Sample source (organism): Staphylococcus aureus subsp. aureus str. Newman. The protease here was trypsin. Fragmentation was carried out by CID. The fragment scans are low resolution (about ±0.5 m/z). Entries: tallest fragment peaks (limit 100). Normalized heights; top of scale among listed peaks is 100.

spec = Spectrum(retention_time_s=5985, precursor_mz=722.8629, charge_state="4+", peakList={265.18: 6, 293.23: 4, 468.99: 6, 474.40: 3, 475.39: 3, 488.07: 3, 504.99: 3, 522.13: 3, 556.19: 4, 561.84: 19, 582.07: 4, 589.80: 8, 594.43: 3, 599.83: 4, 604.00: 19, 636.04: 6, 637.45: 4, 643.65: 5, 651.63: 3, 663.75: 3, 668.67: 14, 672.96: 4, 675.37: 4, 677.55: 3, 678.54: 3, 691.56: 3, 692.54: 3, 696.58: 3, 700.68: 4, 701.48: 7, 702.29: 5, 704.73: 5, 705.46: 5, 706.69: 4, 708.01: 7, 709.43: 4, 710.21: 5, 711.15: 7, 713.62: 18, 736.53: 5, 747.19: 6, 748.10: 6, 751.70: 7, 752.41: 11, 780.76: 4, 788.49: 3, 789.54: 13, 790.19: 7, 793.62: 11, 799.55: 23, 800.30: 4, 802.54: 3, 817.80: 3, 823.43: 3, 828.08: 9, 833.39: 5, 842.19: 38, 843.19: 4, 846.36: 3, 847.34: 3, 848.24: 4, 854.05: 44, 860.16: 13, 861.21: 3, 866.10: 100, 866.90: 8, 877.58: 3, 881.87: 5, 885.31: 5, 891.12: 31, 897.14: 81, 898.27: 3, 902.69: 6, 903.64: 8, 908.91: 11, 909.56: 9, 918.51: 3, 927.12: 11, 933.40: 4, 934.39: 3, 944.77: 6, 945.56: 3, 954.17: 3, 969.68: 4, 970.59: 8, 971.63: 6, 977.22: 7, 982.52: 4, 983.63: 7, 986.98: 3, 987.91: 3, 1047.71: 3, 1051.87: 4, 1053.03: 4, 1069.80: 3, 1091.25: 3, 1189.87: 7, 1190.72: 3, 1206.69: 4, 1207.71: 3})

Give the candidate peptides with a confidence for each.
SLEYGVHHLGLPNGESFDLDYIKER [very high]

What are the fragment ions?
561.84 -> y14(3+), 604.00 -> b11(2+), 793.62 -> y13(2+) or b15-H2O(2+), 799.55 -> y21(3+), 823.43 -> y6, 842.19 -> y14(2+), 854.05 -> y22(3+), 897.14 -> y23(3+), 927.12 -> y16(2+), 1206.69 -> b11, 1207.71 -> b11 13C

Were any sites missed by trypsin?
The missed-cleavage count is 1, with no cut after K23.

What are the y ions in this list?
y6, y14, y16, y21, y22 and y23.